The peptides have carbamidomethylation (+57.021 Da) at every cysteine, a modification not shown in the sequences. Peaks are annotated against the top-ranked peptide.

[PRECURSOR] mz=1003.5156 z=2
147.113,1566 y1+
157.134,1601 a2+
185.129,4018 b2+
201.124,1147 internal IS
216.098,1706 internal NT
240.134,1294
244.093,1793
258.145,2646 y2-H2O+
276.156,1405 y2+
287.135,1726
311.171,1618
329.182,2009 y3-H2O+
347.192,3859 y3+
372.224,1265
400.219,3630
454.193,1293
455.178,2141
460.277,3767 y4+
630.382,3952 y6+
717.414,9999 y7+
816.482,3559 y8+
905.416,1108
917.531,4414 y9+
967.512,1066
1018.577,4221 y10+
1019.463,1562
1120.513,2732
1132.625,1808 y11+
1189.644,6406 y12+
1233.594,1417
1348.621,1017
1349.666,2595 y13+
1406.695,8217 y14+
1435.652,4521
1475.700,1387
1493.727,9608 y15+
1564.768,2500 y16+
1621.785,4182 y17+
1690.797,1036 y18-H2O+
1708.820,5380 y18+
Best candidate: IAISGASGCGNTTVSGLLAEK, confident, 99%
Modified residues: only the fixed ones
Precursor error: +0.8 ppm
Share of listed intensity explained: 76%
Protein: Cytidylate kinase (cmk, A0A0B7GWB0)
Residues the ladder does not order: I1-A2, G16-L17
Apparently also in the isolation window: QDIDVSDLTNSEENLGEK (2+), giving b2+ 244.09 | y8+ 905.42 | y9+ 1019.46 | y10+ 1120.51 | y11+ 1233.59 | y12+ 1348.62 | y13+ 1435.65

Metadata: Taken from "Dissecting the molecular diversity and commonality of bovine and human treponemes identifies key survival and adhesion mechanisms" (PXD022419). Experimental condition: organism: Treponema phagedenis; material: cell pellet. Proteins were digested with trypsin. Source instrument: Q Exactive.